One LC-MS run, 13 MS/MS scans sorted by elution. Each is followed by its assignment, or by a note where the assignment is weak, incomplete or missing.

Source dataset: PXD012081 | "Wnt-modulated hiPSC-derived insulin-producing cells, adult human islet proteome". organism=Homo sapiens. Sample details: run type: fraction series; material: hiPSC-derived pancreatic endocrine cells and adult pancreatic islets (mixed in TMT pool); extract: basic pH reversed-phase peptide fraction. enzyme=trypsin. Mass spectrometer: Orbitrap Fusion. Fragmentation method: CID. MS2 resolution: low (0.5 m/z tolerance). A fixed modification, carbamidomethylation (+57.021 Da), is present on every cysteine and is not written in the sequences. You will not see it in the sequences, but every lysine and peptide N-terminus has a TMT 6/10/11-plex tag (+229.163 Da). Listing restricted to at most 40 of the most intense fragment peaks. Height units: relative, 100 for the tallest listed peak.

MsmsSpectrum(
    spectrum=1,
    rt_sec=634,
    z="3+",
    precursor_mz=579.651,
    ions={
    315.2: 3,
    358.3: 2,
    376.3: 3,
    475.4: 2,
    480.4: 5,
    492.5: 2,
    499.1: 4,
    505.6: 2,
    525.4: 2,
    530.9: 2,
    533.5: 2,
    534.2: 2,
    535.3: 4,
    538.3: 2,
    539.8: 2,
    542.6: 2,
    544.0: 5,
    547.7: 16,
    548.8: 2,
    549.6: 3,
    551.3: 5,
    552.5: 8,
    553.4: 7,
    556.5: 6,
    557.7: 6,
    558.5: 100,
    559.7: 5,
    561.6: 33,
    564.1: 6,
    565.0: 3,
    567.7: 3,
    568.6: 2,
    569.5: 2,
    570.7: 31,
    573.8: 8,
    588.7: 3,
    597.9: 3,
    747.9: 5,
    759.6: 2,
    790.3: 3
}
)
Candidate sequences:
- QRDSEIM[Oxidation]QQK - good
Explained intensity: 1%
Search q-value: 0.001
Order not shown by the fragments: Q1-Q9
Labelled peaks: y1 = 376.3

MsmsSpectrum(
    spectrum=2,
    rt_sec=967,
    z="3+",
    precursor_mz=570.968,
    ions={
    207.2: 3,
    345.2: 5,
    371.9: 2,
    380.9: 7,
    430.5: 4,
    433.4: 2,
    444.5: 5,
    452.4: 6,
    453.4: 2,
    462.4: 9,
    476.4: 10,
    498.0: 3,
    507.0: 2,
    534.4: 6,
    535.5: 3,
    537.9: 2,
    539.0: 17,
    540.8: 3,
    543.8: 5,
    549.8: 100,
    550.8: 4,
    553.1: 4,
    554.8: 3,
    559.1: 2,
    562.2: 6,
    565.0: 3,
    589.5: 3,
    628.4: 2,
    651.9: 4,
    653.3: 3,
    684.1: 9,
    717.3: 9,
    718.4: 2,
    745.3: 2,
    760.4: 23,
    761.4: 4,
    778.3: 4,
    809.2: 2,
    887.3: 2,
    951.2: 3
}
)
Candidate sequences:
- DPAGM[Oxidation]PHPETGK - good
Explained intensity: 28%
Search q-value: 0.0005
Order not shown by the fragments: P2-M5, P6-H7, P8-E9, G11-K12
Labelled peaks: b1 = 345.2, y2 = 433.4, b7 2+ = 476.4, y7 2+ = 498.0, y3 = 534.4, y3 M+1 = 535.5, b9 2+ = 589.5, y11 2+ = 684.1, b5 = 717.3, b5 M+1 = 718.4, y5 = 760.4, y5 M+1 = 761.4

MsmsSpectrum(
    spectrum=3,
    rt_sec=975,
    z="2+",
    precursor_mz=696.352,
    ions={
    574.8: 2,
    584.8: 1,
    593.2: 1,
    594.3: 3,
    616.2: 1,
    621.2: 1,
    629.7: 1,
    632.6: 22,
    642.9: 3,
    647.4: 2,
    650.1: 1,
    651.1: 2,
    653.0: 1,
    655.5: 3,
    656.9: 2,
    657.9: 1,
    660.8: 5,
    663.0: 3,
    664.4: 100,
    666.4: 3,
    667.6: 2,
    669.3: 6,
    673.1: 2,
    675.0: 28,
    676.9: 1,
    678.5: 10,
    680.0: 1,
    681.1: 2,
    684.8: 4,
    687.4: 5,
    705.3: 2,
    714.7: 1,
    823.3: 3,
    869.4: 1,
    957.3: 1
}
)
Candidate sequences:
- YAEM[Oxidation]EM[Oxidation]K - good
Explained intensity: 2%
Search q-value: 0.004
Order not shown by the fragments: Y1-K7
Labelled peaks: prec-H2O 2+ = 687.4

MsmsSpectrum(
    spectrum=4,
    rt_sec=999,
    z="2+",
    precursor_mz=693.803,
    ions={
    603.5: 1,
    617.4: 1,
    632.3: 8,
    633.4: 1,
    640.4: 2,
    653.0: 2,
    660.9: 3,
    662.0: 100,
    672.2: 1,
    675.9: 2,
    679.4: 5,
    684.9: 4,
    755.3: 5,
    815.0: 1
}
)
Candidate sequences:
- ASEDWM[Oxidation]CSR - tentative
Labelled peaks: b4 = 632.3, b4 M+1 = 633.4, prec-H2O 2+ = 684.9, y5 = 755.3

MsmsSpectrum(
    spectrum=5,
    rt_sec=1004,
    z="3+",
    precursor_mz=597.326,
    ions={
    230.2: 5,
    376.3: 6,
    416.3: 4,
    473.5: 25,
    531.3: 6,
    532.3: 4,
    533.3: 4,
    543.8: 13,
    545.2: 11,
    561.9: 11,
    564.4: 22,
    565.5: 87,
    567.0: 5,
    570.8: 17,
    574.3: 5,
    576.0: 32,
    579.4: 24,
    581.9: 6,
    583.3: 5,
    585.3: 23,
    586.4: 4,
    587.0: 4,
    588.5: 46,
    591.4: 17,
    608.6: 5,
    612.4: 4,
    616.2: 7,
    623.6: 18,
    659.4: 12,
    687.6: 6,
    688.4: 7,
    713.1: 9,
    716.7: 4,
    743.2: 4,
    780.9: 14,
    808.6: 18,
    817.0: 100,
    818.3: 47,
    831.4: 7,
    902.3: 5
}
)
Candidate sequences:
- GEEASQAQMRPK - firm
Explained intensity: 17%
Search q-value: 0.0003
Order not shown by the fragments: G1-E3, S5-Q6, Q8-R10
Labelled peaks: y1 = 376.3, y2 = 473.5, b3 = 545.2, prec-H2O 3+ = 591.4, y3-NH3 = 612.4, b4 = 616.2, y9 2+ = 623.6, b10 2+ = 659.4, b6 = 831.4, b7 = 902.3

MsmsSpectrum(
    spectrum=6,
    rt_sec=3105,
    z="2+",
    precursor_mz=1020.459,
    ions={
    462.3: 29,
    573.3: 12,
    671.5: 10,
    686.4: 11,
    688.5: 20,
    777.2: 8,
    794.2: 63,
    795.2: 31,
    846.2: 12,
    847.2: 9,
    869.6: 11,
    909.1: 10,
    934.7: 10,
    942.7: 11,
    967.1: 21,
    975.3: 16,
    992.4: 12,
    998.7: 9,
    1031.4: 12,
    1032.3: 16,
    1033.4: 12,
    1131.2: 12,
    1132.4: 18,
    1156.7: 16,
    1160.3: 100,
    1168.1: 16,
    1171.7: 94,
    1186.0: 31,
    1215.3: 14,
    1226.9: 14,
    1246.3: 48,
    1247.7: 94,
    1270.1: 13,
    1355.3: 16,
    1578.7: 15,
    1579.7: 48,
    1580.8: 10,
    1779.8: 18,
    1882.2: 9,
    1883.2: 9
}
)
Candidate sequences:
- GQGTICWVDCGDAESR - good
Explained intensity: 30%
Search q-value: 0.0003
Order not shown by the fragments: G1-T4, C10-D12, A13-R16
Labelled peaks: y4 = 462.3, b4 = 573.3, b5 = 686.4, y7-NH3 = 777.2, y7 = 794.2, y7 M+1 = 795.2, b6 = 846.2, y8 = 909.1, b7 = 1032.3, b7 M+1 = 1033.4, b8 = 1131.2, b9 = 1246.3, b12 = 1578.7

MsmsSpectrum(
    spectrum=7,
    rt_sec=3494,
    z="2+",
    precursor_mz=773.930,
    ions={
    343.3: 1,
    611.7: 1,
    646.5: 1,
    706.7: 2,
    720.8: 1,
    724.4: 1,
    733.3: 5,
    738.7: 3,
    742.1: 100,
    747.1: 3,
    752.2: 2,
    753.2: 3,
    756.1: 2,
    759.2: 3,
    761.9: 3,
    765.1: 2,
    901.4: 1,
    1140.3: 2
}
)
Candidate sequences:
- LAM[Oxidation]NILAQNASR - good
Explained intensity: 6%
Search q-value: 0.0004
Order not shown by the fragments: A2-I5, A7-R12
Labelled peaks: b1 = 343.3, y7 = 759.2, prec-H2O 2+ = 765.1, b6 = 901.4

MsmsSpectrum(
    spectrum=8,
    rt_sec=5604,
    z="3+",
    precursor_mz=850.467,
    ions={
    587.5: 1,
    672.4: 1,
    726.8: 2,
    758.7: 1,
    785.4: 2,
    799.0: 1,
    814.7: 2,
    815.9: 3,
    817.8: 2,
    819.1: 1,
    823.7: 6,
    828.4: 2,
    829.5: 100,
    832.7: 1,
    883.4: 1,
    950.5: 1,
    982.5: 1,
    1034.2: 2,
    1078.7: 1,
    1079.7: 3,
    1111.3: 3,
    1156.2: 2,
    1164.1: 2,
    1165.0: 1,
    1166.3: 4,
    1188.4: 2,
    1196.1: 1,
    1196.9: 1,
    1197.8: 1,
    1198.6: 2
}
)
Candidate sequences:
- VTQNLPM[Oxidation]KEGCTEVSLLR - good
Explained intensity: 3%
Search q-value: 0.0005
Order not shown by the fragments: T2-L17
Labelled peaks: y17 2+ = 1111.3, b17 2+ = 1188.4

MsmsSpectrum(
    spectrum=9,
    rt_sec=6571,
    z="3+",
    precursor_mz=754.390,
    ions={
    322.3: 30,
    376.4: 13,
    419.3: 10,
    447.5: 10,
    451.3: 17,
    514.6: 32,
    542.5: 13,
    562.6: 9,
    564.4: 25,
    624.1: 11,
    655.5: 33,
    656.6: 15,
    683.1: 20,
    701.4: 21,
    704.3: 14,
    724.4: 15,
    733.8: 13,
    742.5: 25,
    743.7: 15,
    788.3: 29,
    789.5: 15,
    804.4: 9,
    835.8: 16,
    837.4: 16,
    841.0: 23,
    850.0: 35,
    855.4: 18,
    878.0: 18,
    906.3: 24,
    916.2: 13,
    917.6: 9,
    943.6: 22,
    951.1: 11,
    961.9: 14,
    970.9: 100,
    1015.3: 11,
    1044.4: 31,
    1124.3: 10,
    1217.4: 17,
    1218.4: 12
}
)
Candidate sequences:
- IQALSLCSDQQSHLEFR - firm
Explained intensity: 58%
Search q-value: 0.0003
Order not shown by the fragments: I1-A3, S8-Q11, F16-R17
Labelled peaks: y2 = 322.3, y3 = 451.3, a3 = 514.6, b3 = 542.5, y4 = 564.4, y10 2+ = 624.1, b4 = 655.5, b4 M+1 = 656.6, y5 = 701.4, y11 2+ = 704.3, b5 = 742.5, y6 = 788.3, y6 M+1 = 789.5, b6 = 855.4, b14 2+ = 906.3, y16-H2O 2+ = 951.1, b15 2+ = 970.9, y8 or b16 2+ = 1044.4

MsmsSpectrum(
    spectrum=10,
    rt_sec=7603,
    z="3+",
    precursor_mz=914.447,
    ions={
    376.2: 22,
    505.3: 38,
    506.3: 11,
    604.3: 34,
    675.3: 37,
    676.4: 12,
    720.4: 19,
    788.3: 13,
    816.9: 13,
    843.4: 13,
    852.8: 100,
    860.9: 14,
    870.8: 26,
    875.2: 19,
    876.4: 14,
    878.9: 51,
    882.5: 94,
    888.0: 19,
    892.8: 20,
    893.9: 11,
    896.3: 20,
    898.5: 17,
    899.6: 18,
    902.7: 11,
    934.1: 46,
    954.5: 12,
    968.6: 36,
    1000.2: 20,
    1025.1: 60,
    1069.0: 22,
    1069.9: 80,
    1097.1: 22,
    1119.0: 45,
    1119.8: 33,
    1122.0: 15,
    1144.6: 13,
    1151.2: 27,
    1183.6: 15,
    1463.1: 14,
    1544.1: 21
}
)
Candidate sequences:
- LDYVSM[Oxidation]M[Oxidation]CNEQAYSLAVEK - good
Explained intensity: 50%
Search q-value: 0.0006
Order not shown by the fragments: L1-V4, S5-M6, M7-Q11, S14-L15
Labelled peaks: y1 = 376.2, y2 = 505.3, y2 M+1 = 506.3, y3 = 604.3, y4 = 675.3, y4 M+1 = 676.4, b4 = 720.4, b11 2+ = 816.9, b12-H2O 2+ = 843.4, b12 2+ = 852.8, b13 2+ = 934.1, b6 = 954.5, b15-H2O 2+ = 1025.1, b16 2+ = 1069.9, b17 2+ = 1119.0, b18 2+ = 1183.6

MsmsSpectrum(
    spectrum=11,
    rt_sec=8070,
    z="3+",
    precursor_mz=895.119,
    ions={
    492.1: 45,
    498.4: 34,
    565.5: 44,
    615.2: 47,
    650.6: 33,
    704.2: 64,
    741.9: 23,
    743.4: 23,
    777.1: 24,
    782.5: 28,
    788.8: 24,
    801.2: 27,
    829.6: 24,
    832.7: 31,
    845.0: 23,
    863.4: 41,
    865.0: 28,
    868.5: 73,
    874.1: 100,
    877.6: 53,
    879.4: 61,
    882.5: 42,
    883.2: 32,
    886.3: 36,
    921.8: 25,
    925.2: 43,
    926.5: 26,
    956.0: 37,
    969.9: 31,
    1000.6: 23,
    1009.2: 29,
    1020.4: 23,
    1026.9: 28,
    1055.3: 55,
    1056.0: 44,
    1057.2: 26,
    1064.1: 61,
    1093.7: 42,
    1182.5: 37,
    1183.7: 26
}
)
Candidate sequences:
- M[Oxidation]TFYGHFVAGEDQESIQPLLR - firm
Explained intensity: 17%
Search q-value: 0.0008
Order not shown by the fragments: M1-F7, V8-A9, G10-E11, E14-Q17, P18-R21
Labelled peaks: y4 = 498.4, b7 2+ = 565.5, b9 2+ = 650.6, b11 2+ = 743.4, b12 2+ = 801.2, b13 2+ = 865.0, b16-H2O 2+ = 1020.4, b17 2+ = 1093.7

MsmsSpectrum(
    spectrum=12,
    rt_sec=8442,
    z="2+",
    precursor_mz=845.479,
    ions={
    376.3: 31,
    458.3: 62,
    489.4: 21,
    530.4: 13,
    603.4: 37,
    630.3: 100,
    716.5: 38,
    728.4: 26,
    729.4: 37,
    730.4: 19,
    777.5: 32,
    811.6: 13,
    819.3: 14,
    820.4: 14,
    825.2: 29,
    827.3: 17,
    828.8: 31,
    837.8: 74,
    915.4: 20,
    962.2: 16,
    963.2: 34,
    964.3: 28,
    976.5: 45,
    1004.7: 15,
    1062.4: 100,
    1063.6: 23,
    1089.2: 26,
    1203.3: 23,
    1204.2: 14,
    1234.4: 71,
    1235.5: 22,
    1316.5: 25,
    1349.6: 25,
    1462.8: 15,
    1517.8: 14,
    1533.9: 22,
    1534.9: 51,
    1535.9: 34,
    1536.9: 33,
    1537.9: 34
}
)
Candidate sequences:
- GNYGLLDQIQALR - tentative
- EQEIRDGGSLK - speculative
Labelled peaks (first sequence): b4-H2O = 603.4, b5-H2O = 716.5, y6 = 728.4

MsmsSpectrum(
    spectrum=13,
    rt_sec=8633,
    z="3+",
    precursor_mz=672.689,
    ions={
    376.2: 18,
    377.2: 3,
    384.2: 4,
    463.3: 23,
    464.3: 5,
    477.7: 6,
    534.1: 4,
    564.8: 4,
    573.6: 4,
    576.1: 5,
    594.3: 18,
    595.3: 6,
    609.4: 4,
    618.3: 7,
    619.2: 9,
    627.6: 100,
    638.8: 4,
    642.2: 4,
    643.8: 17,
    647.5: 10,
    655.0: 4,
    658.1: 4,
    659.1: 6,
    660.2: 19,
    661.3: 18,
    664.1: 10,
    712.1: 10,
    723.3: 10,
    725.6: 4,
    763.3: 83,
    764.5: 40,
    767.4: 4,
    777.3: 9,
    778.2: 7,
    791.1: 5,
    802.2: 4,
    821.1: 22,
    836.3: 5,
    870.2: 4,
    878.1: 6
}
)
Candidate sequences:
- SLSFVPGNDFEMSK - firm
Explained intensity: 62%
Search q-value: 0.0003
Order not shown by the fragments: S1-F4, P6-F10
Labelled peaks: y1 = 376.2, y1 M+1 = 377.2, y2 = 463.3, y2 M+1 = 464.3, y3 = 594.3, y3 M+1 = 595.3, y9 2+ = 627.6, b10 2+ = 647.5, b4 = 664.1, b11 2+ = 712.1, y4 = 723.3, b5 = 763.3, b12 2+ = 777.3, b13 2+ = 821.1